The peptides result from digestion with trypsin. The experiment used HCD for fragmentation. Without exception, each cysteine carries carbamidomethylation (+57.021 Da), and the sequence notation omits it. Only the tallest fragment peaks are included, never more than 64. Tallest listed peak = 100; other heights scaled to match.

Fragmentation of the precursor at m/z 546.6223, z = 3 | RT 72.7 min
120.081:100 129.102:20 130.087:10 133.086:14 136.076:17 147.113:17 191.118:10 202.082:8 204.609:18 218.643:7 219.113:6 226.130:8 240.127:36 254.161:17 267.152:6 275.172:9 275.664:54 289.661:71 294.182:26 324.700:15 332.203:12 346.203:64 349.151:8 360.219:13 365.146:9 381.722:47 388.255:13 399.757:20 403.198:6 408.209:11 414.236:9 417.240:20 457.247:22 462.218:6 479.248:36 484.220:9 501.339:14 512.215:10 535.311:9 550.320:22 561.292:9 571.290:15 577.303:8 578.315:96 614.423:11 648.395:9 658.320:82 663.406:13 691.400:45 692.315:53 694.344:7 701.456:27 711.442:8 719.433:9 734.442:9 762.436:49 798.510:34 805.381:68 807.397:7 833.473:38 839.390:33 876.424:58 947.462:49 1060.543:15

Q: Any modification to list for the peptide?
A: Affirmative: carbamylation on the N-terminus.

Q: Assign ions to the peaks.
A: 147.11 y1 | 294.18 y2 | 457.25 y3 | 571.29 y4 | 658.32 y5 | 805.38 y6 | 403.20 y6++ | 876.42 y7 | 947.46 y8 | 1060.54 y9 | 408.21 b3 | 204.61 b3++ | 479.25 b4 | 240.13 b4++ | 578.32 b5 | 289.66 b5++ | 691.40 b6 | 346.20 b6++ | 762.44 b7 | 381.72 b7++ | 833.47 b8 | 417.24 b8++ | 129.10 y1-H2O | 130.09 y1-NH3 | 462.22 b4-NH3 | 561.29 b5-NH3 | 550.32 a5 | 663.41 a6 | 734.44 a7 | 191.12 int. AF-CO | 202.08 int. SN | 219.11 int. AF | 349.15 int. FSN | 365.15 int. SNY | 512.22 int. FSNY | 120.08 imm(F) | 136.08 imm(Y)

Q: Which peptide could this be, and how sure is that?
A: (+43.01)-AHRAVLAAFSNYFK, 99%

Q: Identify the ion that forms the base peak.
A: The signal at m/z 120.081 is annotated imm(F): the immonium ion of phenylalanine.

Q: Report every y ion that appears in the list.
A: y1, y2, y3, y4, y5, y6, y7, y8 and y9.

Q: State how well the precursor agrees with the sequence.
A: Calculated m/z: 546.6231; error: -1.4 ppm.